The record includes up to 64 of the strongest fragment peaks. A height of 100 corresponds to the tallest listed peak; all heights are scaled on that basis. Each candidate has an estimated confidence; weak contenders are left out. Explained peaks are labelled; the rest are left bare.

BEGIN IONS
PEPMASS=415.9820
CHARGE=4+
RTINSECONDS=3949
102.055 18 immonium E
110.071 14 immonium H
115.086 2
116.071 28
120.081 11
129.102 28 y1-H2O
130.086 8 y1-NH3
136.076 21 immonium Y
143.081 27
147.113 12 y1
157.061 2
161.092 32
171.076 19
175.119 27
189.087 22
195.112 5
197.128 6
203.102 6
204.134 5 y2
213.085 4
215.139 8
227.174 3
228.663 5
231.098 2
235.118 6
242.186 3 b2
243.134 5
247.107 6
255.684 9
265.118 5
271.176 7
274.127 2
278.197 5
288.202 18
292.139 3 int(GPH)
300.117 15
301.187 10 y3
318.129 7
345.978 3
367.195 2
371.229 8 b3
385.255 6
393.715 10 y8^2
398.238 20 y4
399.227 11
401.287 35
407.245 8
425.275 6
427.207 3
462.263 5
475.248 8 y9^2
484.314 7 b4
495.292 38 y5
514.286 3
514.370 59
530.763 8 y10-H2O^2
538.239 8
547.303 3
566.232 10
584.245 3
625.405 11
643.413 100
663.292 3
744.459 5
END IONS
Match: LKELVEYGPHPPPGK
How sure: 0.99
Modified residues: none; Formula: C78H121N19O21; Calculated monoisotopic mass: 1659.8984 Da; Precursor error: +0.3 ppm; Bonds covered: 10 of 14; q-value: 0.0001

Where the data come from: Enzymatic digestion was performed using trypsin. For these measurements the instrument was Q Exactive.